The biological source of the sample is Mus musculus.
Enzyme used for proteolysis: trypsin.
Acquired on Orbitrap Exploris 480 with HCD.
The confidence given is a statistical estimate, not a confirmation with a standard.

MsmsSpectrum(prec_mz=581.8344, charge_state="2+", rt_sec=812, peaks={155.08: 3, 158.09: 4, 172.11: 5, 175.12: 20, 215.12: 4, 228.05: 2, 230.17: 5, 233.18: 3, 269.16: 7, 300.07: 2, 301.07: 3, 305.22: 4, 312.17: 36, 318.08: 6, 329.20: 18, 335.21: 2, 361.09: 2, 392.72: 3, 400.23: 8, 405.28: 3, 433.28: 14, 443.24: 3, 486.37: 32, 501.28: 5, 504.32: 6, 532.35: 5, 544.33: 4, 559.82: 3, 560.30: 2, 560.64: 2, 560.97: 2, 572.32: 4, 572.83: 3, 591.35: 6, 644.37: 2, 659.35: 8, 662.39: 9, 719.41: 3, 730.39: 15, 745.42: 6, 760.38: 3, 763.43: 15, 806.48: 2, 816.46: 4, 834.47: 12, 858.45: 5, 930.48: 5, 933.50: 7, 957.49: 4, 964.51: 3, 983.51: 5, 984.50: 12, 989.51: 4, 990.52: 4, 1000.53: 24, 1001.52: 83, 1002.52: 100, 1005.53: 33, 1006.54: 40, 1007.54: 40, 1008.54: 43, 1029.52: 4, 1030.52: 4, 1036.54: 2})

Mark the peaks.
175.12  y1+ +R
329.20  y3+ +PG
400.23  y4+ +A
501.28  y5+ +T
572.32  y6+ +A
659.35  y7+ +S
730.39  y8+ +A
433.28  b1+ +[TMTpro]-Q
504.32  b2+ +A
591.35  b3+ +S
662.39  b4+ +A
763.43  b5+ +T
834.47  b6+ +A
158.09  y1-NH3+
215.12  y2-NH3+
312.17  y3-NH3+
644.37  b4-H2O+
745.42  b5-H2O+
816.46  b6-H2O+
405.28  a1+
806.48  a6+
572.83  parent-H2O++
305.22  tag ion

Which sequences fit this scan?
[TMTpro]-QASATAPGR
Match confidence: near certain

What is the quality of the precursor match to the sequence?
We calculate m/z 581.8286, so the error is +9.9 ppm.

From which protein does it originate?
Protein bassoon (Bsn, O88737), residues 95 to 103.